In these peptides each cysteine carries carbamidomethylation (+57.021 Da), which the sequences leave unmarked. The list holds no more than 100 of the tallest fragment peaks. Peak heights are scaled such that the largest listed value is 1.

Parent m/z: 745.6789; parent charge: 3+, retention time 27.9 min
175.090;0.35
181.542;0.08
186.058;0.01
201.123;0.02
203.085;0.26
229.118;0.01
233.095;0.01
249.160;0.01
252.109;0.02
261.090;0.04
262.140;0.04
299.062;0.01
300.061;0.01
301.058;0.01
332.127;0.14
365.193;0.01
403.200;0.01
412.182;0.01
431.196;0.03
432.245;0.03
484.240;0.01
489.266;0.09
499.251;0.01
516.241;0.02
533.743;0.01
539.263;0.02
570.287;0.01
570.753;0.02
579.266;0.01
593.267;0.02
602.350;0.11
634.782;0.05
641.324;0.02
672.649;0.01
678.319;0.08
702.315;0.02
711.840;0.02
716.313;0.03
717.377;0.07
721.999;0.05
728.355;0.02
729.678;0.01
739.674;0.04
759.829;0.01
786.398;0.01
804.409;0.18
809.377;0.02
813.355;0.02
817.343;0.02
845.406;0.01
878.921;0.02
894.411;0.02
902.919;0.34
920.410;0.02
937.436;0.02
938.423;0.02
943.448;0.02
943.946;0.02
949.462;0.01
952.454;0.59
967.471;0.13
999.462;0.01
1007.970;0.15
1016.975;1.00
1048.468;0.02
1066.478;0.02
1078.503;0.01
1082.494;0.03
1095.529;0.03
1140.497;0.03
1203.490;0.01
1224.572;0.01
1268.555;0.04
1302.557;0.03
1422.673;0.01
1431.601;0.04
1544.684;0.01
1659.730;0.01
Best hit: AMEVDE[-18.0106]RPTEQYSDIGGLDK (70%); AMEVD[-18.0106]ERPTEQYSDIGGLDK (15%)
Fragment assignments (best match):
a2 175.09
EV-CO internal 201.12
b2 203.09
EV internal 229.12
ME-CO internal 233.10
ME internal 261.09
y2 262.14
b3 332.13
E[-18.0106]RP internal 365.19
a4 403.20
b4 431.20
y4 432.25
y9^2+ 484.24
y5 489.27
y10-H2O^2+ 539.26
b10^2+ 570.75
y6 602.35
b11^2+ 634.78
y18^3+ 678.32
y13^2+ 711.84
b12^2+ 716.31
y7 717.38
y19^3+ 722.00
precursor-H2O^3+ 739.67
b13^2+ 759.83
y8-H2O 786.40
y8 804.41
b7 813.36
b14^2+ 817.34
y15^2+ 845.41
y16-NH3^2+ 894.41
y16^2+ 902.92
y17-H2O^2+ 943.45
y17-NH3^2+ 943.95
y9-H2O 949.46
y17^2+ 952.45
y9 967.47
y18-H2O^2+ 1007.97
y18^2+ 1016.98
y10-NH3 1078.50
y19^2+ 1082.49
y10 1095.53
b10 1140.50
y11 1224.57
b11 1268.56
y13 1422.67

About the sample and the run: Organism: Homo sapiens. In situ photo-crosslinking (SDA, UV) of HCT116 cells with a tagged proteasome subunit, followed by pull-down and crosslinking mass spectrometry to map proteasome interactions. These runs are size-exclusion fractions of enriched crosslinked peptides from the 26S proteasome, measured with a BoxCar method. Recorded for this sample: treatment: in situ SDA crosslinking with UV; fraction: SEC fraction 7. The protein sample was treated with trypsin for digestion. Instrument: Orbitrap Eclipse.